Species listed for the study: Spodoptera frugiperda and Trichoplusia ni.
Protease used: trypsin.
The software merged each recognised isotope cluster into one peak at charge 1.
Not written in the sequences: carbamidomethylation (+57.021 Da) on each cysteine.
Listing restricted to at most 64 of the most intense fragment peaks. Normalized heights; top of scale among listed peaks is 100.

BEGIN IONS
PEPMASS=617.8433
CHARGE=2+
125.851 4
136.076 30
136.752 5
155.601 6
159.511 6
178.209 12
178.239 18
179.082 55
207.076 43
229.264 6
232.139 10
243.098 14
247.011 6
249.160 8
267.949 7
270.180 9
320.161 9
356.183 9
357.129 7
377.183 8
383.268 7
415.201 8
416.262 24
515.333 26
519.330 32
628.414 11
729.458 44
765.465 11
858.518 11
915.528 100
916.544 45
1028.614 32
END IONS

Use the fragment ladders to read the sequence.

Charge 2+ and m/z 617.8433 put the neutral mass of the precursor at 1233.672 Da.

Here is the y series, read from the C-terminus and starting from water plus a proton (19.018):
y2 232.139: +213.121 = possibly G + R, or N + V
y4 416.262: +184.123 = possibly A + L/I
y5 515.333: +99.071 = V
y6 628.414: +113.081 = L/I
y7 729.458: +101.044 = T
y8 858.518: +129.060 = E
y9 915.528: +57.010 = G
y10 1028.614: +113.086 = L/I
Taking the last y ion from MH+ leaves 206.07 = Y with the terminal +43.01

The b-ion series, read from the N-terminus, with a start of 1.007 (one proton):
b1 207.076: +206.069 = Y with the terminal +43.01
b2 320.161: +113.085 = L/I
b3 377.183: +57.022 = G

That gives [+43.0058]-YLGETLV{184.123}{213.121}; these steps do not settle the rest. Mass does not tell L from I, so L stands for either.

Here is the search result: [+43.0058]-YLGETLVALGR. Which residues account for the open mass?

184.123 Da is AL, whose residues add up to 184.121.
213.121 Da is GR, whose residues add up to 213.123.
Peptide mass: 1233.672 Da (calculated).

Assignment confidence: 90%
Assignments: y2 at 232.14; y4 at 416.26; y5 at 515.33; y6 at 628.41; y7 at 729.46; y8 at 858.52; y9 at 915.53; y10 at 1028.61; b1 at 207.08; b2 at 320.16; b3 at 377.18; a1 at 179.08; immonium Y at 136.08